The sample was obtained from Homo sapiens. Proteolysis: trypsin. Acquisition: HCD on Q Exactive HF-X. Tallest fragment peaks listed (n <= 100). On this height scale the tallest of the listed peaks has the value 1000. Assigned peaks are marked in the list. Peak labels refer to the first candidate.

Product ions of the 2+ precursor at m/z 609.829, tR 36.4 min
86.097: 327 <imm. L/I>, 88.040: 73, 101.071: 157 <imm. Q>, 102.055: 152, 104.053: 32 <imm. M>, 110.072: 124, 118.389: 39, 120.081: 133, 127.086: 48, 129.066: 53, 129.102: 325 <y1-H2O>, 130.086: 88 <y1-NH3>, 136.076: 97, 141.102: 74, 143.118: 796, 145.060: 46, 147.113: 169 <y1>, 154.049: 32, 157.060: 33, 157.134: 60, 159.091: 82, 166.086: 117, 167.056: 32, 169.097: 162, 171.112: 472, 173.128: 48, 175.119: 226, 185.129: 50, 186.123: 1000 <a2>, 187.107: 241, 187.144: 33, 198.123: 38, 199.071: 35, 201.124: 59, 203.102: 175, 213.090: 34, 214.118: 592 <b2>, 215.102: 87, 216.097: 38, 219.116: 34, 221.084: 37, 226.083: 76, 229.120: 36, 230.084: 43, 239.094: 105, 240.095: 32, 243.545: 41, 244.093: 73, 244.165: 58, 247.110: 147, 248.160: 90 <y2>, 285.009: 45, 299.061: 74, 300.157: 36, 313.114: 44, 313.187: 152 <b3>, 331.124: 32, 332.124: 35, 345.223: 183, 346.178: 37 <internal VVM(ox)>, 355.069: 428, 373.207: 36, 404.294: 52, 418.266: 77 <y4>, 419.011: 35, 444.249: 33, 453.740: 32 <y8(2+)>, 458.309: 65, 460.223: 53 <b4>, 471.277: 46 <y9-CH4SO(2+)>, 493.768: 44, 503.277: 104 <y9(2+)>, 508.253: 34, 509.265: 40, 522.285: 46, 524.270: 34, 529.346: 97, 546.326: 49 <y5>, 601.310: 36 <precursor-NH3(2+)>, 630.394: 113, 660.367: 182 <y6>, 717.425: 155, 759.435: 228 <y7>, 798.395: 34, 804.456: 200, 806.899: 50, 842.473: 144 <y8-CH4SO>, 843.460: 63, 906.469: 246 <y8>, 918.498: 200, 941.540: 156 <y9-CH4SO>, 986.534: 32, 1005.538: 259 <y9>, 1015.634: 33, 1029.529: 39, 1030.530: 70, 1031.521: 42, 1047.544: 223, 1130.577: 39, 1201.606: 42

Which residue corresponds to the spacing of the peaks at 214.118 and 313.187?
Observed difference: 99.069. Matching residue: valine (V). Residue mass: 99.068.

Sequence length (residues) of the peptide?
11 residues in total.

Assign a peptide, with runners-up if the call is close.
NVVM(ox)VNQGLTK
Probability correct: 0.99